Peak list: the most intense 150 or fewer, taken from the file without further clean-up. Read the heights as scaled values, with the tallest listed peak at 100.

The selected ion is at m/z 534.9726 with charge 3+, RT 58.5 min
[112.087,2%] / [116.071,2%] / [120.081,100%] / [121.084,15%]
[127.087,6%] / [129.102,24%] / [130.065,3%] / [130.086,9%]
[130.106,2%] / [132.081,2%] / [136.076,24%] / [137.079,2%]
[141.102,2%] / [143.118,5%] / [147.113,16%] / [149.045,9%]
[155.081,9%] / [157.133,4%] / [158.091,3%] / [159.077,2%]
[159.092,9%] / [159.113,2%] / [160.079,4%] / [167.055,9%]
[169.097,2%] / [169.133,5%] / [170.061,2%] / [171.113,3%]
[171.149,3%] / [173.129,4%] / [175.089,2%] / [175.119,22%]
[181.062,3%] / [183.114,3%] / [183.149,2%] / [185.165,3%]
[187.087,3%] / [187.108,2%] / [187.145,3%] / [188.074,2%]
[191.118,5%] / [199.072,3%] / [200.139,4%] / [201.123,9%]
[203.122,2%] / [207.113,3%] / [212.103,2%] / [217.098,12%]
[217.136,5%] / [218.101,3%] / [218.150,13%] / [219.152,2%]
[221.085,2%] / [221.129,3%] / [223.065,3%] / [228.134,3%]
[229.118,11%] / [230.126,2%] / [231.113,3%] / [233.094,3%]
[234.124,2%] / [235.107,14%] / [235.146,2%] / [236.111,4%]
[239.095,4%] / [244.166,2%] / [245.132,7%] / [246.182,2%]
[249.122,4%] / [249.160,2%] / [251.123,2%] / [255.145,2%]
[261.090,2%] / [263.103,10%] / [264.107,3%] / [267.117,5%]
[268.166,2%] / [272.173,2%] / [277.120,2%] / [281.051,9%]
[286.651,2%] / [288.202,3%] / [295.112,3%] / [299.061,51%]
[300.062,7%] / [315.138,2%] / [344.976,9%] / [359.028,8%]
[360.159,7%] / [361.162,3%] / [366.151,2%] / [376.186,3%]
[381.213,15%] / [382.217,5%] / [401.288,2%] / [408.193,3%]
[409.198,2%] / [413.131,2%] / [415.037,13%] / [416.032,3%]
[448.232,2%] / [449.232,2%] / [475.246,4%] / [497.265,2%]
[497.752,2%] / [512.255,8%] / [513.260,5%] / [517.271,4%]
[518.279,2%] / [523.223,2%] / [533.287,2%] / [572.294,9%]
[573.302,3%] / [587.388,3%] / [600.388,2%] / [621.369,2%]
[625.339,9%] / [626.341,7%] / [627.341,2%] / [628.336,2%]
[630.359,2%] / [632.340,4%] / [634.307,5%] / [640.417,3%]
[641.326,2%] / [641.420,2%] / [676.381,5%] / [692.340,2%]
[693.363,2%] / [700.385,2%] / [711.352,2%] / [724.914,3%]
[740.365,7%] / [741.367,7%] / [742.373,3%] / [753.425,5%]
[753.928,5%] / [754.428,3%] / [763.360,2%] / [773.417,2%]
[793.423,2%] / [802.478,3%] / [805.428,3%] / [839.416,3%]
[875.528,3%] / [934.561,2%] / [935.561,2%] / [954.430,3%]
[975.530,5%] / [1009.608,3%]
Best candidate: PGPWRPLVKPGGWR
Confidence: possible
Precursor neutral mass: 1601.896 Da
Annotated peaks: 112.087 immonium R-NH3, 127.087 a2, 155.081 b2, 158.091 y1-NH3, 159.092 immonium W, 175.119 y1, 234.124 b3-H2O, 286.651 y5^2+, 475.246 y4, 572.294 y5, 573.302 y5 iso1, 676.381 y11^2+, 700.385 y6, 724.914 y12^2+, 753.425 y13^2+, 753.928 y13^2+ iso1, 754.428 y13^2+ iso2, 1009.608 y9

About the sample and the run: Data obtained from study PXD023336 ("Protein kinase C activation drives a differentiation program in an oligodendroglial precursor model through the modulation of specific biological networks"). The specimen is from Homo sapiens. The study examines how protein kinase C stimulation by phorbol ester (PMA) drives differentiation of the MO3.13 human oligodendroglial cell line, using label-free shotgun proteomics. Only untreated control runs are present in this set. Experimental condition: strain: MO3.13 oligodendroglial cell line; material: cells; treatment: untreated control; medium: DMEM high glucose with 10% FBS. The peptides come from proteins digested with trypsin. Measured on Q Exactive (HCD).